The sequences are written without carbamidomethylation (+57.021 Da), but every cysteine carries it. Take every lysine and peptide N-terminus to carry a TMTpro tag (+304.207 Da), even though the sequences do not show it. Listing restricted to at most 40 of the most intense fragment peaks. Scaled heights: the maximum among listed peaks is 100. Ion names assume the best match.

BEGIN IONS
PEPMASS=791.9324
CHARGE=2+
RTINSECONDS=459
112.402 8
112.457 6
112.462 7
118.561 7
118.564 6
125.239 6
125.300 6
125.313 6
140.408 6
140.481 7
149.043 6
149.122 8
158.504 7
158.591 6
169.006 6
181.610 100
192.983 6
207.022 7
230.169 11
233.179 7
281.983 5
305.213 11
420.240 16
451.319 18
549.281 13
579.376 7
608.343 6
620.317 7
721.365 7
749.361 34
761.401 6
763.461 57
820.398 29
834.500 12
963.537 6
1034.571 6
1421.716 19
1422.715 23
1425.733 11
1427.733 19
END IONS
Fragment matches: 305.21: whole tag; 420.24: b1; 451.32: y1; 549.28: b2; 579.38: y2; 620.32: b3; 721.37: a4; 749.36: b4; 763.46: y4; 820.40: b5; 834.50: y5; 963.54: y6; 1034.57: y7
Candidate: DEAEAPSQK 99%
Elemental formula: C55[13C]14H113N13[15N]4O24
Calculated mass: 1581.8495 Da
Precursor error: +0.4 ppm
Cleavages seen: 7 of 8
Protein: DNA repair protein XRCC1 (XRCC1, P18887)
Taxon: Homo sapiens
Neutral mass: 1581.850 Da
Order taken from the database: P6-S7

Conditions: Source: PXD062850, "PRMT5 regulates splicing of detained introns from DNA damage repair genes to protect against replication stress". Sample source (organism): Homo sapiens. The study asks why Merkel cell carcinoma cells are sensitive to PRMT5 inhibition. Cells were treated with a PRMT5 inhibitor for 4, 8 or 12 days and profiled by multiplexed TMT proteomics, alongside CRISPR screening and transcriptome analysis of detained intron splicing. Experimental condition: material: Merkel cell carcinoma cells. Proteolysis was carried out with trypsin. MS/MS on Orbitrap Eclipse, fragmentation by HCD.